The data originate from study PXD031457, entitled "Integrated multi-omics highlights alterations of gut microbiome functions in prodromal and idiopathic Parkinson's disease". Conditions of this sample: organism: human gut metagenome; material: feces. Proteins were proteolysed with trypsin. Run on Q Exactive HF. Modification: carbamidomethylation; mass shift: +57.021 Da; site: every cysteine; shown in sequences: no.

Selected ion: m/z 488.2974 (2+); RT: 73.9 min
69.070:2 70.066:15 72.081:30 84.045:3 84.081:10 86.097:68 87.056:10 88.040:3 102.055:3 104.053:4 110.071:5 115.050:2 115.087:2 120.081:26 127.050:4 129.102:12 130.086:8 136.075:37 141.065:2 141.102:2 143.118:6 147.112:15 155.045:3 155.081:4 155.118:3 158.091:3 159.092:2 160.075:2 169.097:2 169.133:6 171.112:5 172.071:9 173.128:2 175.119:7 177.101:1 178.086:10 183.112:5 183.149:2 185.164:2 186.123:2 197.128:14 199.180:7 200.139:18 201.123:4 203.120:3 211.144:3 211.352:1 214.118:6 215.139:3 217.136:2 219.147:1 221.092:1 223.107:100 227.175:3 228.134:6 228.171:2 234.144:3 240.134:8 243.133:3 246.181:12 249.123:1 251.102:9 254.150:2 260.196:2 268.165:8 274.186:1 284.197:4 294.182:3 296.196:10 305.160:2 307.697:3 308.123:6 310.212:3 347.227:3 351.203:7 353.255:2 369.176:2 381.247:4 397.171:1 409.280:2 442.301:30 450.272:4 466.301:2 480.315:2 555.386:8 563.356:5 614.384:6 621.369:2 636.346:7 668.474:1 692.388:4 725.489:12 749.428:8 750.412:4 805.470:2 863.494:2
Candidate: SYGILPVVK [99%]
PTMs: none; Formula: C47H78N10O12; Monoisotopic mass: 974.5801 Da; Error: +0.2 ppm; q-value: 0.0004; Measured neutral mass: 974.580 Da; Order taken from the database: S1-Y2, P6-V7
Peak labels: 70.066 [Imm-P], 72.081 [Imm-V], 84.081 [Imm-K-NH3], 86.097 [Imm-L/I], 129.102 [y1-H2O], 130.086 [y1-NH3], 136.075 [Imm-Y], 143.118 [int(GI-CO)], 147.112 [y1], 169.133 [int(PV-CO)], 171.112 [int(GI)], 183.149 [int(LP-CO)], 197.128 [int(PV)], 199.180 [int(IL-CO)], 211.144 [int(LP)], 221.092 [int(YG)], 223.107 [a2], 227.175 [int(IL)], 228.171 [y2-H2O], 246.181 [y2], 251.102 [b2], 284.197 [int(GIL)], 296.196 [int(PVV)], 308.123 [b3], 310.212 [int(LPV)], 381.247 [int(GILP)], 409.280 [int(LPVV)], 442.301 [y4], 555.386 [y5], 668.474 [y6], 725.489 [y7]